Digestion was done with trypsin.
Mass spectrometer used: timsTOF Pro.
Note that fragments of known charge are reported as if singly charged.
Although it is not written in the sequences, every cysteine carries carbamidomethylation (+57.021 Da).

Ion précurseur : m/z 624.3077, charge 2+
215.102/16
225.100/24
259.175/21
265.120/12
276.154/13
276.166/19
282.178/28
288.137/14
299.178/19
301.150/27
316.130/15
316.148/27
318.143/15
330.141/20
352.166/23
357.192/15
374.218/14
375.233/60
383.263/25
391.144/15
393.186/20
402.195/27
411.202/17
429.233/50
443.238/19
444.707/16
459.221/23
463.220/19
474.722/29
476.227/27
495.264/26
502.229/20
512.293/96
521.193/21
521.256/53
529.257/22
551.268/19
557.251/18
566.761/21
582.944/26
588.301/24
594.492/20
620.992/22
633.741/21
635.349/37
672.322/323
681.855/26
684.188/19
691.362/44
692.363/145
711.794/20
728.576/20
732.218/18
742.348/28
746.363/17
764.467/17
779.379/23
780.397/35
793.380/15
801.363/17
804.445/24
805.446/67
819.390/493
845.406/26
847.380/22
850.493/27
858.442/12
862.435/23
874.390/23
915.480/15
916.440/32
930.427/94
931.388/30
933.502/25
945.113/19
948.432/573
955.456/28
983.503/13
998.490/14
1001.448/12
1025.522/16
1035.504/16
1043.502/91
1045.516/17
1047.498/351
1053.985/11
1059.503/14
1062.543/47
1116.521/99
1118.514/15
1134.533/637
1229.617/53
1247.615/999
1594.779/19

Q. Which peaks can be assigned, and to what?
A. y2 at 276.17; b3-H2O at 282.18; int. SVE at 316.15; y3 at 375.23; b4 at 429.23; int. SVEF at 463.22; y7++ at 474.72; y4-NH3 at 495.26; y4 at 512.29; y5 at 672.32; y6 at 819.39; y7-H2O at 930.43; y7 at 948.43; y8 at 1047.50; y9-H2O at 1116.52; y9 at 1134.53; precursor at 1247.62

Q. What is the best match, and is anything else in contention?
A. ISVEFCHVTR
Assignment confidence: probable, 90%

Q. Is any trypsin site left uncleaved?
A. None present.

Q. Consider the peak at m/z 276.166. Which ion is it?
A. You are looking at y2 at m/z 276.166, which corresponds to the last 2 residues (TR), charge 1+.